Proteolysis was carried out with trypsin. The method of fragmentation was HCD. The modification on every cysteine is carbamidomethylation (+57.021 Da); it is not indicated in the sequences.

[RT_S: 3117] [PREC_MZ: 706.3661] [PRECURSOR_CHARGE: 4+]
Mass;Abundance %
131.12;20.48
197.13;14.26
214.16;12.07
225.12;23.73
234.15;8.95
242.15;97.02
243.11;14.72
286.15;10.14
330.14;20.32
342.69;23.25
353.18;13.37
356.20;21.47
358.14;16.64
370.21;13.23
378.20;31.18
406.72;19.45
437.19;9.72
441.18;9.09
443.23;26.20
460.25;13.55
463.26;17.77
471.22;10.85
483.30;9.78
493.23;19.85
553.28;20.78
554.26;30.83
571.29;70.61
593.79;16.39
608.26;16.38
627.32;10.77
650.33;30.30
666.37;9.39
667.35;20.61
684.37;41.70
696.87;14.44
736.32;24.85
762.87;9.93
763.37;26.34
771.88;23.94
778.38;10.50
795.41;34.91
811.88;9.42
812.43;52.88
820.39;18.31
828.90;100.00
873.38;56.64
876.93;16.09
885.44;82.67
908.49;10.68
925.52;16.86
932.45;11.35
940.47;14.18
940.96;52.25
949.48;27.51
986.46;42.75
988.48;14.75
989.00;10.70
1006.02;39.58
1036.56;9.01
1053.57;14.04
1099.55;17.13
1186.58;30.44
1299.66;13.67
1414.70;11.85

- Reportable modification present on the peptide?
  No reportable modification.

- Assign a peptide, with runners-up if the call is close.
  IQNSQLQLQLNQDLSILHQDDGSSK
Estimated probability: 99%

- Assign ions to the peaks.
  y2 at 234.15, y4 at 378.20, y5 at 493.23, y6 at 608.26, y7 at 736.32, y8 at 873.38, y8++ at 437.19, y9 at 986.46, y10 at 1099.55, y11 at 1186.58, y11++ at 593.79, y12 at 1299.66, y12++ at 650.33, y13 at 1414.70, y14++ at 771.88, y15++ at 828.90, y16++ at 885.44, y17++ at 949.48, y18++ at 1006.02, b2 at 242.15, b3 at 356.20, b4 at 443.23, b5 at 571.29, b6 at 684.37, b7 at 812.43, b8 at 925.52, b9 at 1053.57, y14-H2O++ at 762.87, y14-NH3++ at 763.37, y15-NH3++ at 820.39, y16-NH3++ at 876.93, y17-H2O++ at 940.47, y17-NH3++ at 940.96, b2-NH3 at 225.12, b5-H2O at 553.28, b5-NH3 at 554.26, b6-H2O at 666.37, b6-NH3 at 667.35, b7-NH3 at 795.41, b8-NH3 at 908.49, b9-NH3 at 1036.56, a2 at 214.16, int QN at 243.11, int QNS at 330.14, int NQD at 358.14, int QLQ at 370.21, int LNQD at 471.22, int QLQL at 483.30